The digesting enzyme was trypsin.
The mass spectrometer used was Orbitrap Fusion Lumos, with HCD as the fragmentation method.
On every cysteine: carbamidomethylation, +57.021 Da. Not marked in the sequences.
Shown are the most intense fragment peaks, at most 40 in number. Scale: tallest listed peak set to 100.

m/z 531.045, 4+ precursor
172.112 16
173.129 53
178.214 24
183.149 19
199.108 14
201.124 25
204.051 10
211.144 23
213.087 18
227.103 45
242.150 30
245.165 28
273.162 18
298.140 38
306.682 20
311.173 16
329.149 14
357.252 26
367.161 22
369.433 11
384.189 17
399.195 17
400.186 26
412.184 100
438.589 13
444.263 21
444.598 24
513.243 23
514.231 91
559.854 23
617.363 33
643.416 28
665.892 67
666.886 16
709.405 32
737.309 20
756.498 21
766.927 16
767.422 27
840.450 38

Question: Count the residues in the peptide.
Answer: Peptide length = 19 residues.

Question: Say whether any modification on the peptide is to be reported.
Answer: No, nothing to report.

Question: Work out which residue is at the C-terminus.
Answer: That is lysine (K).

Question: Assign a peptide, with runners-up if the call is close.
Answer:
1. LQSLFDSPDFSKITGKPIK	0.99

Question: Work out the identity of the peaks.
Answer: 665.892 y12²⁺ | 840.450 y15²⁺ | 617.363 y11²⁺ | 709.405 y13²⁺ | 242.150 b2 | 643.416 y6 | 767.422 y14²⁺ isotope | 357.252 y3 | 444.598 y12³⁺ isotope | 559.854 y10²⁺ | 444.263 y12³⁺ | 756.498 y7 | 766.927 y14²⁺ | 311.173 b3-H2O

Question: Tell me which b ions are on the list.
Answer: b2.

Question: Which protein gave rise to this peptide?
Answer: Serpin family F member 1 (SERPINF1, F6ZGR2), residues 334 to 352; number of other genes with the same peptide: 1.